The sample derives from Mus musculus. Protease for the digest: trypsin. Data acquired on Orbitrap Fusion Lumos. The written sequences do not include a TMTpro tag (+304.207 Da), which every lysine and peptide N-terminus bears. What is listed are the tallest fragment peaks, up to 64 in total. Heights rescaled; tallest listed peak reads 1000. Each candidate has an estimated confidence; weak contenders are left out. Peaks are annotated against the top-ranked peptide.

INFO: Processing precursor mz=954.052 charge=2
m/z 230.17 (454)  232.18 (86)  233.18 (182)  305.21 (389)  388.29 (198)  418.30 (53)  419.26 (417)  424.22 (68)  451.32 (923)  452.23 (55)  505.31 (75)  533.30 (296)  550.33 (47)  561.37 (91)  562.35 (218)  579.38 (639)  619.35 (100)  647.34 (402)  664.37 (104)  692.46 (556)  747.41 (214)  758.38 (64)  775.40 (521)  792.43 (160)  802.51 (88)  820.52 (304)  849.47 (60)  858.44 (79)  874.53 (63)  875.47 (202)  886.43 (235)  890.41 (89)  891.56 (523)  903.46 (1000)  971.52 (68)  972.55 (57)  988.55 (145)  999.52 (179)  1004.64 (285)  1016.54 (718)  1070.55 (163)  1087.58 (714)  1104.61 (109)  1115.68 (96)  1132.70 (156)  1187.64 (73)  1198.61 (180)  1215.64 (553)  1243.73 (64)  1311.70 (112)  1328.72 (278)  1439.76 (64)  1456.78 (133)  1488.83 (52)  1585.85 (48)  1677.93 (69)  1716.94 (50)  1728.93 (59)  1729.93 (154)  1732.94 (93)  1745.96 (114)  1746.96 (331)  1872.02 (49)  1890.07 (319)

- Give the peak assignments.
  {"305.21": "intact tag", "419.26": "b1", "451.32": "y1", "505.31": "a2", "533.30": "b2", "561.37": "y2-H2O", "562.35": "y2-NH3", "579.38": "y2", "619.35": "a3", "647.34": "b3", "692.46": "y3", "747.41": "a4", "758.38": "b4-NH3", "775.40": "b4", "802.51": "y4-H2O", "820.52": "y4", "874.53": "y5-NH3", "875.47": "a5", "886.43": "b5-NH3", "891.56": "y5", "903.46": "b5", "988.55": "a6", "999.52": "b6-NH3", "1004.64": "y6", "1016.54": "b6", "1070.55": "b7-NH3", "1087.58": "b7", "1115.68": "y7-NH3", "1132.70": "y7", "1187.64": "a8", "1198.61": "b8-NH3", "1215.64": "b8", "1243.73": "y8-NH3", "1311.70": "b9-NH3", "1328.72": "b9", "1439.76": "b10-NH3", "1456.78": "b10", "1488.83": "y10"}

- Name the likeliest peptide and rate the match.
  NNNQQLAQLQK
Certainty: firm, 99%

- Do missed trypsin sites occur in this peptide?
  No site was missed.

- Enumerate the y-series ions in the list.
  y1, y2, y3, y4, y5, y6, y7 and y10.

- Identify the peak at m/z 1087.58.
  Assignment for m/z 1087.58: b7, i.e. the first 7 residues (NNNQQLA), charge 1+.

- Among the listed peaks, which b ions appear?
  b1, b2, b3, b4, b5, b6, b7, b8, b9 and b10.